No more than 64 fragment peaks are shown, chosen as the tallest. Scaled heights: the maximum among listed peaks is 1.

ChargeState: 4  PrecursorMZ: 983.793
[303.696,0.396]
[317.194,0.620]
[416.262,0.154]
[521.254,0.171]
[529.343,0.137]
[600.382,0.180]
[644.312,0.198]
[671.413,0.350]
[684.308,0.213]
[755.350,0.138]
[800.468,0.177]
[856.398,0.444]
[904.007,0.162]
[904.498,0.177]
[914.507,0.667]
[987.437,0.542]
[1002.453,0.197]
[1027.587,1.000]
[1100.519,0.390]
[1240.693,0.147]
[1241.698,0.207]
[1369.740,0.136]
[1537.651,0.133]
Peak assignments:
| m/z | ion |
|---|---|
| 317.194 | y3 |
| 416.262 | y4 |
| 529.343 | y5 |
| 600.382 | y6 |
| 671.413 | y7 |
| 800.468 | y8 |
| 914.507 | y9 |
| 1027.587 | y10 |
| 1240.693 | y12 |
| 1369.740 | y13 |
| 904.007 | b17++ |
| 904.498 | y18-NH3++ |
| 1241.698 | y12 isotope |
Best candidate: NKPLASDVNLKVVAQQTPGFVGADLENVLNEAALVAAR
Confidence: strong, 90%
Not ruled out: none found
PTMs: none | Explained intensity: 59% | Bond coverage: 11 of 37 | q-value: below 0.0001 | Source protein: ATP-dependent zinc metalloprotease FtsH (ftsH, A0AAX1K1F0) | Organism: Streptococcus mutans | Measured neutral mass: 3931.143 Da | Order not fixed by the main ion series: N1-T17, P18-L25, N27-V28, A36-R38

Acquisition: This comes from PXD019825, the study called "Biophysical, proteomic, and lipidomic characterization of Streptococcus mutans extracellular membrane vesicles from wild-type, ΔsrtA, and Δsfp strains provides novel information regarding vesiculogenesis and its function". In terms of species, the sample is from Streptococcus mutans serotype C. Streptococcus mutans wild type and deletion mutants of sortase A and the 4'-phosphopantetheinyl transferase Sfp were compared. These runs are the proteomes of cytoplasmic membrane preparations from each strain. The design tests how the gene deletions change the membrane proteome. Experimental condition: material: cytoplasmic membrane; medium: Terleckyj defined medium; genotype: sfp deletion. Proteolysis: trypsin. Measurements were performed with Q Exactive HF as the instrument.